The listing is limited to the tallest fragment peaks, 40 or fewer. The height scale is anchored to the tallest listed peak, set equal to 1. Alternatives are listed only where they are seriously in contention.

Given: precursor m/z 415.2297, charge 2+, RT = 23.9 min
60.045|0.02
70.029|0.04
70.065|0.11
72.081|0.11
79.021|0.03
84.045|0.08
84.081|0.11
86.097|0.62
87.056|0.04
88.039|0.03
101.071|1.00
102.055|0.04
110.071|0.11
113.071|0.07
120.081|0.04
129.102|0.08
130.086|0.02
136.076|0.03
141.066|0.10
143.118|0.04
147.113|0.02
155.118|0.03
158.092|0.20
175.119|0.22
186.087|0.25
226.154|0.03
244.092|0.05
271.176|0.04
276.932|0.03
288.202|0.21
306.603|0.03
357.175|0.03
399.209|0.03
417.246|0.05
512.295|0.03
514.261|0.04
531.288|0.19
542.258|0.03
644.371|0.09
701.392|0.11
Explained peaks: {"84.045": "imm. E-H2O", "86.097": "imm. L/I", "87.056": "imm. N", "101.071": "a1", "102.055": "imm. E", "158.092": "a2", "175.119": "y1", "186.087": "b2", "244.092": "internal NE", "271.176": "a3", "288.202": "y2", "357.175": "internal LNE", "417.246": "y3", "514.261": "y4-NH3", "531.288": "y4", "542.258": "b5", "644.371": "y5", "701.392": "y6"}
Putative IDs: {"(cam)-AGLNEIR": 0.90}
Chemical formula: C34H60N12O12 | Calculated monoisotopic mass: 828.4454 Da | Precursor mass error: -0.6 ppm | Matched intensity: 74% | Cleavages seen: 6 of 6 | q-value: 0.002 | Organism: Escherichia coli | Neutral mass: 828.445 Da

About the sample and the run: The sample analysed here came from Escherichia coli. The digestion used trypsin. Tandem mass spectra were obtained on Q Exactive by means of HCD fragmentation.